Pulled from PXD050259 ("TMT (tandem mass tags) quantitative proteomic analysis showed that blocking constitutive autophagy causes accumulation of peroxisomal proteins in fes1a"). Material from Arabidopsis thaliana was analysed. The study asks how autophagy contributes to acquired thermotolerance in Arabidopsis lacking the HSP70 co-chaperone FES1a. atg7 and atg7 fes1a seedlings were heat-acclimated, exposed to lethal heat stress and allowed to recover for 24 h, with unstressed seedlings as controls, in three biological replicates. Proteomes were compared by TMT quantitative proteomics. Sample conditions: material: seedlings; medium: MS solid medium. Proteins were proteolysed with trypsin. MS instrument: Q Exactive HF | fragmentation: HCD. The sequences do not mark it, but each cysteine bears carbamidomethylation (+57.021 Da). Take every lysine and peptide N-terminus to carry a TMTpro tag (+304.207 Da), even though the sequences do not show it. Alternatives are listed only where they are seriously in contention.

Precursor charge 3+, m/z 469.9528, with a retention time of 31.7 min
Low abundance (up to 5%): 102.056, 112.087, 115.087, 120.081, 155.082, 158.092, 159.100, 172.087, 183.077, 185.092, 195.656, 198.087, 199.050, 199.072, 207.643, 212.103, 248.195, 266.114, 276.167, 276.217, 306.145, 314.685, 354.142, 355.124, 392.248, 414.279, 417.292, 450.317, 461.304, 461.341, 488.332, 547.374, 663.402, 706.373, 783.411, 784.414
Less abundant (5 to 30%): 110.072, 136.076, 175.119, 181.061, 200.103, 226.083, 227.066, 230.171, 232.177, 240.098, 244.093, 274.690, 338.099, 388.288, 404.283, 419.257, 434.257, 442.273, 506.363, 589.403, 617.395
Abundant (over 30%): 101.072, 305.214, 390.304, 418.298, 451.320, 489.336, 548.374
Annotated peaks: 418.298: b1; 548.374: y2; 489.336: b2; 451.320: y1; 305.214: intact tag; 390.304: a1; 101.072: immonium Q; 274.690: y2++; 617.395: b3; 200.103: internal AQ; 244.093: internal QD; 589.403: a3; 461.341: a2; 663.402: y3
Match: IAQQDPK
Assignment confidence: 0.99
Also possible: none
Modified residues: only the fixed ones; Formula: C50[13C]14H108N12[15N]4O18; Bond coverage: 6 of 6; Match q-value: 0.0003; Neutral mass: 1406.837 Da; Residues the ladder does not order: none